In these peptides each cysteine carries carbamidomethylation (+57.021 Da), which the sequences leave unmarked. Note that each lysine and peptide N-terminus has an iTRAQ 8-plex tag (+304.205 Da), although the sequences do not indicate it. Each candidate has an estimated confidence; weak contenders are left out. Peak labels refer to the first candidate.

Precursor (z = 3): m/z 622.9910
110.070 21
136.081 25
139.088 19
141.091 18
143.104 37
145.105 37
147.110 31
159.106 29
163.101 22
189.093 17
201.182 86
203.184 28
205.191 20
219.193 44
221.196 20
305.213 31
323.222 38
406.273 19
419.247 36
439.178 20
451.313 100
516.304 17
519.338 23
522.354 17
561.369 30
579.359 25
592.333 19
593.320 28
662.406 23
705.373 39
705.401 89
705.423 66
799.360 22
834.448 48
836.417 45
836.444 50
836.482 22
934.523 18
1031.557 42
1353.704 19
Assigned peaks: 439.18 -> PPDE internal; 451.31 -> y_1; 519.34 -> b_2; 522.35 -> y_2; 705.40 -> b_4; 836.44 -> b_5; 934.52 -> y_6; 1031.56 -> y_7
Sequence: TLADMPPDEAAK (99%)
Molecular formula: C67[13C]14H135N19[15N]2O26S
Theoretical neutral mass: 1866.0018 Da
Error: -27.1 ppm
Explained intensity: 27%
Cleavages seen: 6 of 11
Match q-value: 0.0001
Protein: Obg-like ATPase 1 (Ahy_B04g069871, A0A444ZDX5)
Position in protein: 269-280
Protein's organism: Arachis hypogaea
Observed mass: 1865.951 Da

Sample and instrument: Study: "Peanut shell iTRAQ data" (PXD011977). This one is from Arachis hypogaea. Cleaved with trypsin. Tandem mass spectra were obtained on TripleTOF 5600.